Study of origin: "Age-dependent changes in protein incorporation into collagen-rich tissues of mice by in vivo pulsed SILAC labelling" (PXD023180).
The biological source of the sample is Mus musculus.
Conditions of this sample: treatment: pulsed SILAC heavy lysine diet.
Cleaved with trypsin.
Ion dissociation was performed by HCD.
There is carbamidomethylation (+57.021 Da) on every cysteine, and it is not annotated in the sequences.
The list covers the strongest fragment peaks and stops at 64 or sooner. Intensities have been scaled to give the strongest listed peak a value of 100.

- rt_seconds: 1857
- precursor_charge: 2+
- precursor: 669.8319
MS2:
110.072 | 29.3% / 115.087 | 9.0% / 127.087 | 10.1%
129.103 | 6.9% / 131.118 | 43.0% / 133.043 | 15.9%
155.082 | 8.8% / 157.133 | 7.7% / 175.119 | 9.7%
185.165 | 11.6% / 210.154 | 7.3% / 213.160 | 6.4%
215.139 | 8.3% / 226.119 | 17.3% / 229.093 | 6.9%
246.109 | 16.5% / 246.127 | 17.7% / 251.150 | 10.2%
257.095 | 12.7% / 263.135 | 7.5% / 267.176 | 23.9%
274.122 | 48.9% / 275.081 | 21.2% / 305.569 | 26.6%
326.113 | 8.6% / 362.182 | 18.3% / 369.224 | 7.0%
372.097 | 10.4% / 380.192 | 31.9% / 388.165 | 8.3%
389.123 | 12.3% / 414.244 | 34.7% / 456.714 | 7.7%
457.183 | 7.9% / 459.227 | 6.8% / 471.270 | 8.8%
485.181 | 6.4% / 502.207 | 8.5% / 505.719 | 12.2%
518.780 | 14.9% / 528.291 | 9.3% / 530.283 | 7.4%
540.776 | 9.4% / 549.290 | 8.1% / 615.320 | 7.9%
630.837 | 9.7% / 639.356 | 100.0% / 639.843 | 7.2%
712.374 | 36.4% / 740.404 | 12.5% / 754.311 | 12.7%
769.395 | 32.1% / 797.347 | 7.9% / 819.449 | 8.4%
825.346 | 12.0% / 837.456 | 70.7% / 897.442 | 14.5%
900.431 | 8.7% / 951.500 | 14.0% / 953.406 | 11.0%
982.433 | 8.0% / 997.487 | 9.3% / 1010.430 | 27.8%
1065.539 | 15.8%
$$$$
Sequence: LCNNPTPQFGGK(+6.02) (confidence 99%)
Mods: a heavy SILAC label on K12 | Formula: C51[13C]6H89N17O18S | Calculated mass: 1337.6493 Da | Bonds covered: 8 of 11 | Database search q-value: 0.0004 | Protein match: Thrombospondin-1 (Thbs1, P35441) | Location: 518-529 | Measured neutral mass: 1337.649 Da
What each peak is: 210.154 [y2], 267.176 [y3], 414.244 [y4], 639.356 [y6], 740.404 [y7], 837.456 [y8], 951.500 [y9], 1065.539 [y10], 274.122 [b2], 388.165 [b3], 502.207 [b4], 819.449 [y8-H2O], 485.181 [b4-NH3], 246.127 [a2], 389.123 [int. CNN], 133.043 [immonium C(cam)]